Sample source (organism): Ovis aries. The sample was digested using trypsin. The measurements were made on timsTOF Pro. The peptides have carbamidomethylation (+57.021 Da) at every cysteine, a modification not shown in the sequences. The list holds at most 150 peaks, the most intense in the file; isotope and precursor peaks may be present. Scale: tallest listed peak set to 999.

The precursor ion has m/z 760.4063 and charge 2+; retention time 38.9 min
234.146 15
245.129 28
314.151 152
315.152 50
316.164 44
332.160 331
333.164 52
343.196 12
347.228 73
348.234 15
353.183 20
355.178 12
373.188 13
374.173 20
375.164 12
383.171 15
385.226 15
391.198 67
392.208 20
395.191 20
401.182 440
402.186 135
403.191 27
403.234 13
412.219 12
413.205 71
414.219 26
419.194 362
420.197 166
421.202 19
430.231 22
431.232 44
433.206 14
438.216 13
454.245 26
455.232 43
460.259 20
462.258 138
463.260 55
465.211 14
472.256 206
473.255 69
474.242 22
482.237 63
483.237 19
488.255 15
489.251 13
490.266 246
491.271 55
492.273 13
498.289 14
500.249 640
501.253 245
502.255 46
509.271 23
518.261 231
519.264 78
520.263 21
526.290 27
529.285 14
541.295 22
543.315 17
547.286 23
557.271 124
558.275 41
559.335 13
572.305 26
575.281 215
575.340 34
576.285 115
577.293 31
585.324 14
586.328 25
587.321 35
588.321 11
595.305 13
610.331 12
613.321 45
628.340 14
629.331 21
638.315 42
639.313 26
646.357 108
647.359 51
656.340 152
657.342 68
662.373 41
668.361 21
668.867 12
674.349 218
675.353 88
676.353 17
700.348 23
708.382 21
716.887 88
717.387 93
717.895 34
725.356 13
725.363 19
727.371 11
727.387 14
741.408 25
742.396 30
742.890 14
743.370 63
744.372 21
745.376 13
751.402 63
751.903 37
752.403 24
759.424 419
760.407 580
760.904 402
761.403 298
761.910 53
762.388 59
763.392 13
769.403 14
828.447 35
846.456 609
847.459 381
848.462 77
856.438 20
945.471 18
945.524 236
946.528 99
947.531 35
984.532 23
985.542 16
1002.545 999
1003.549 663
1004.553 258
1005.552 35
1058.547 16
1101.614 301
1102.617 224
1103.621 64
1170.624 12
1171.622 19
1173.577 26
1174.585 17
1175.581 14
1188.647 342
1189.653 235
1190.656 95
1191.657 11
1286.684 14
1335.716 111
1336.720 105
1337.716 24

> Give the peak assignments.
234.146 y2
347.228 y3
462.258 y4
575.340 y5
662.373 y6
846.456 y8
945.524 y9
1002.545 y10
1101.614 y11
1188.647 y12
1335.716 y13
668.361 y13^2+
716.887 y14^2+
332.160 b3
419.194 b4
518.261 b5
575.281 b6
674.349 b7
945.471 b10
1058.547 b11
1173.577 b12
741.408 y7-H2O
742.396 y7-NH3
828.447 y8-H2O
984.532 y10-H2O
1171.622 y12-NH3
314.151 b3-H2O
401.182 b4-H2O
500.249 b5-H2O
557.271 b6-H2O
656.340 b7-H2O
743.370 b8-H2O
391.198 a4
490.266 a5
547.286 a6
646.357 a7
751.402 precursor-H2O^2+
760.407 precursor^2+
245.129 int. PF
343.196 int. SVGV
413.205 int. PSLD
431.232 int. PFSV
526.290 int. PSLDL
587.321 int. PFSVGV
613.321 int. PSLDLS
315.152 b3-H2O 13C
333.164 b3 13C
348.234 y3 13C
402.186 b4-H2O 13C
403.191 b4-H2O 13C2
420.197 b4 13C
421.202 b4 13C2
463.260 y4 13C
491.271 a5 13C
492.273 a5 13C2
501.253 b5-H2O 13C
502.255 b5-H2O 13C2
519.264 b5 13C
520.263 b5 13C2
558.275 b6-H2O 13C
576.285 b6 13C
577.293 b6 13C2
588.321 int. PFSVGV 13C
647.359 a7 13C
657.342 b7-H2O 13C
668.867 y13^2+ 13C
675.353 b7 13C
676.353 b7 13C2
717.387 y14^2+ 13C
717.895 y14^2+ 13C2
744.372 b8-H2O 13C
745.376 b8-H2O 13C2
751.903 precursor-H2O^2+ 13C
752.403 precursor-H2O^2+ 13C2
760.904 precursor^2+ 13C
761.403 precursor^2+ 13C2
761.910 precursor^2+ 13C3
847.459 y8 13C
848.462 y8 13C2
946.528 y9 13C
947.531 y9 13C2
985.542 y10-H2O 13C
1003.549 y10 13C
1004.553 y10 13C2
1005.552 y10 13C3
1102.617 y11 13C
1103.621 y11 13C2
1174.585 b12 13C
1175.581 b12 13C2
1189.653 y12 13C
1190.656 y12 13C2
1191.657 y12 13C3
1336.720 y13 13C
1337.716 y13 13C2

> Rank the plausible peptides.
SPFSVGVSPSLDLSK
P(correct): 99%

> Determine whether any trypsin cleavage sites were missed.
The peptide contains none.

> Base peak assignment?
You are looking at y10 at m/z 1002.545, which corresponds to the last 10 residues (GVSPSLDLSK), charge 1+.

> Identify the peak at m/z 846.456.
What appears at m/z 846.456 is y8, namely the last 8 residues (SPSLDLSK), charge 1+.